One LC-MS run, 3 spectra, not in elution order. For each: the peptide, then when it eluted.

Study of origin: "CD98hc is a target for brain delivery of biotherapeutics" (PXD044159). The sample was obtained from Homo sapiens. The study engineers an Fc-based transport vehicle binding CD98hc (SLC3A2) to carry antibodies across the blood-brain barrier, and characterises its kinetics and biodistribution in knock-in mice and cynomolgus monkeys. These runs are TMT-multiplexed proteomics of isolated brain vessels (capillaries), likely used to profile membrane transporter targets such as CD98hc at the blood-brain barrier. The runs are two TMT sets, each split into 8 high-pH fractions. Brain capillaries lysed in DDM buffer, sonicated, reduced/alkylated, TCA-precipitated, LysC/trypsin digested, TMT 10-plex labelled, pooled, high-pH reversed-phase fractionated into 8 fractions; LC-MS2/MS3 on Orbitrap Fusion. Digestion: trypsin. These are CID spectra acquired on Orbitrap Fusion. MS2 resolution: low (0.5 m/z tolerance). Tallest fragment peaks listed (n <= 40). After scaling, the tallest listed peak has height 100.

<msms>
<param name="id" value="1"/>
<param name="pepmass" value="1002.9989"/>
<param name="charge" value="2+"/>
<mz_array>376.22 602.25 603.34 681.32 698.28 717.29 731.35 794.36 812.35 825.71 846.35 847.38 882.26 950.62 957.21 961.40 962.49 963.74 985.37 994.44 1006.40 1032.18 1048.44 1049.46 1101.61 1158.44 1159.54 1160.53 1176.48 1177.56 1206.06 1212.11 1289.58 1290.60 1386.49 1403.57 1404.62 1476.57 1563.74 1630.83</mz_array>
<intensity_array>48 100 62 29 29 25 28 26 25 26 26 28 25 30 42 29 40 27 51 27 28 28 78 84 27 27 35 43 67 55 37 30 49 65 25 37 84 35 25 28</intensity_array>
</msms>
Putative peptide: ELLSSWLQSDDEPEK[TMT6plex]
Estimated confidence: firm, 99%
Labelled peaks: 602.25 y3, 1048.44 y7, 1176.48 y8, 1177.56 y8 isotope, 1289.58 y9, 376.22 y1, 1403.57 b12, 1159.54 b10, 698.28 b6-H2O, 961.40 y6, 731.35 y4, 1158.44 y8-H2O, 825.71 y12(2+), 846.35 y5, 882.26 y13(2+), 1386.49 b12-NH3, 812.35 b7-NH3
RT: 128.1 min

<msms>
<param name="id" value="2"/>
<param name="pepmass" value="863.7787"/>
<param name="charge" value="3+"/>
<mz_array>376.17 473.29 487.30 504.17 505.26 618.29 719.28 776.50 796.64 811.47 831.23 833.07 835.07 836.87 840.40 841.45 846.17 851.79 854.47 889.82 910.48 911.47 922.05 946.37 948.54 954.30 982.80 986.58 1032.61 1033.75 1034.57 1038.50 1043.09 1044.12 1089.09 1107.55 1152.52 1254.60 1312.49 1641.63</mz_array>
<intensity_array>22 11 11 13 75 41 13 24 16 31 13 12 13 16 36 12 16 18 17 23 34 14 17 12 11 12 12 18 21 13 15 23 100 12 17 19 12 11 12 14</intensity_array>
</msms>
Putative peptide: AVELLGDIVQNC[Carbamidomethyl]SLEDSQIEK[TMT6plex]
Estimated confidence: firm, 99%
Labelled peaks: 1043.09 b19(2+), 505.26 y2, 618.29 y3, 840.40 y12(2+), 910.48 b9, 811.47 b8, 776.50 y11(2+), 889.82 y13(2+), 1038.50 b10, 376.17 y1, 1032.61 y16(2+), 1107.55 b20(2+), 986.58 b18(2+), 1089.09 y17(2+), 1641.63 b15, 911.47 b9 isotope, 719.28 y10(2+), 946.37 y14(2+), 1312.49 b12, 1152.52 b11, 948.54 y6, 487.30 y2-H2O
RT: 149.8 min

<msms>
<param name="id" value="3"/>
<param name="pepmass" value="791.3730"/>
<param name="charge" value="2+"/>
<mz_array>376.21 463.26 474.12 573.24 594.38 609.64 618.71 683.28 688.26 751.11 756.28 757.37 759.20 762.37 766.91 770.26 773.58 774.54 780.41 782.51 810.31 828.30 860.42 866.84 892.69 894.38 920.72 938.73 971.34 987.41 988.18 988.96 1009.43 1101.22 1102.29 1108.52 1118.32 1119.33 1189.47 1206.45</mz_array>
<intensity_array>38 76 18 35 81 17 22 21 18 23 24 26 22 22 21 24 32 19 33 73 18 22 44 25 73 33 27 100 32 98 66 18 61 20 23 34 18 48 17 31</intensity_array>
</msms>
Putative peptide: DTEQVDNWMSK[TMT6plex]
Estimated confidence: firm, 99%
Labelled peaks: 594.38 y3, 463.26 y2, 782.51 precursor-H2O(2+), 1009.43 y6, 1119.33 b9, 376.21 y1, 573.24 b5, 1108.52 y7, 780.41 y4, 894.38 y5, 971.34 b8-NH3, 1206.45 b10, 1102.29 b9-NH3, 762.37 y4-H2O, 618.71 y8(2+), 683.28 y9(2+), 688.26 b6, 474.12 b4, 1189.47 b10-NH3
RT: 81.2 min